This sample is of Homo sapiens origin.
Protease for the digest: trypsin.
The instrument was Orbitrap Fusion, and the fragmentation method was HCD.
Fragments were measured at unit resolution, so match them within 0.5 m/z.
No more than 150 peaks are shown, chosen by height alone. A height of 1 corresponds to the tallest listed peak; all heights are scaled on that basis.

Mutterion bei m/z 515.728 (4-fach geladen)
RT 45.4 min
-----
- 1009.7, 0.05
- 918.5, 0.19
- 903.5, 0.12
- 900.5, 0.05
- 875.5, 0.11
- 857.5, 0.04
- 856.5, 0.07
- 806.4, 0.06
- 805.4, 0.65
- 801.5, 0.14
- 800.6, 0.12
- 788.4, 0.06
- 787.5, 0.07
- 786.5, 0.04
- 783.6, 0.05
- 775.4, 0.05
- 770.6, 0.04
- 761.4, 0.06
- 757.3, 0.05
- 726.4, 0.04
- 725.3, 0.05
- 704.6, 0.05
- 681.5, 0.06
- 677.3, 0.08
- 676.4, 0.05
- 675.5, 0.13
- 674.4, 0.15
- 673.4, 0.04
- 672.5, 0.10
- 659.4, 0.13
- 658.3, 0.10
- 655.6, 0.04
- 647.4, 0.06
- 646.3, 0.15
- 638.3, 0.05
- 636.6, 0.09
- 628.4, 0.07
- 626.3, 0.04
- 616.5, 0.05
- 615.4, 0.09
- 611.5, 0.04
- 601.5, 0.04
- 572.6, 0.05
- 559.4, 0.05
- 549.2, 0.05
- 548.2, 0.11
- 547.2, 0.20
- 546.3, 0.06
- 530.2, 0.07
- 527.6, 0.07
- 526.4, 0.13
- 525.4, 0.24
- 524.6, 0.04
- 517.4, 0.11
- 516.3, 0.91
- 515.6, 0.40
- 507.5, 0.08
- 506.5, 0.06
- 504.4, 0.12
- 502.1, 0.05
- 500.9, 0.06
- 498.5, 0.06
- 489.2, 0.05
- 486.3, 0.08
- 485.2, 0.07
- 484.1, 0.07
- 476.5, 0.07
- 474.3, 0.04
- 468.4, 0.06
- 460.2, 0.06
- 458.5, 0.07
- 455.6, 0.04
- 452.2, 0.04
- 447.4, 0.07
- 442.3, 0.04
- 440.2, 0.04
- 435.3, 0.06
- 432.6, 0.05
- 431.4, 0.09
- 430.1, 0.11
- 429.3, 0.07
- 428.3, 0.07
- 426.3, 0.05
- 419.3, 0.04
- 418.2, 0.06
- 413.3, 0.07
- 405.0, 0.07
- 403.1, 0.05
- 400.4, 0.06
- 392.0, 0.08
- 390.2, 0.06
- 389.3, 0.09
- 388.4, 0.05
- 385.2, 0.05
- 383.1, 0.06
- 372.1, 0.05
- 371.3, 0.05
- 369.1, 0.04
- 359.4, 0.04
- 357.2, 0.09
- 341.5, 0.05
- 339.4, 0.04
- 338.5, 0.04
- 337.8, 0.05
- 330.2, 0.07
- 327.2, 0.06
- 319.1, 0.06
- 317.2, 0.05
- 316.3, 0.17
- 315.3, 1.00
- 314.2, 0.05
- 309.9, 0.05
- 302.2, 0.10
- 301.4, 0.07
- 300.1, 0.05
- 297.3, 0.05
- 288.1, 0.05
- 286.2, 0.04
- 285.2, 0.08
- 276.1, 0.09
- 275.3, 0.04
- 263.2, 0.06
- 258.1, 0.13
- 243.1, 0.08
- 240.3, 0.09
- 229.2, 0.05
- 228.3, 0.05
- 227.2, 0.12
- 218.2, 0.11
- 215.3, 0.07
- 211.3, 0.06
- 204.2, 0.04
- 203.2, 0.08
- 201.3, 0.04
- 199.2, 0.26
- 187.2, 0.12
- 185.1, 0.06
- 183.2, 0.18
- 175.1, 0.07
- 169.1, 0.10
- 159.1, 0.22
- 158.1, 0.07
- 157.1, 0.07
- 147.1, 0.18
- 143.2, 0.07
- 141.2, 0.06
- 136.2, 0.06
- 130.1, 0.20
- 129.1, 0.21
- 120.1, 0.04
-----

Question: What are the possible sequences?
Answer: AADC[+57.0215]EVEQWDSDEPIPAK (0.99)

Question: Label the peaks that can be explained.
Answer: 147.1: y1; 218.2: y2; 315.3: y3; 428.3: y4; 525.4: y5; 856.5: y8; 486.3: y9++; 143.2: b2; 258.1: b3; 418.2: b4; 547.2: b5; 903.5: b8; 129.1: y1-H2O; 646.3: b6 or b11++; 159.1: immonium W; 857.5: y8 isotope

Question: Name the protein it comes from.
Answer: Glyoxylate reductase/hydroxypyruvate reductase (GRHPR, Q9UBQ7), residues 26 to 43.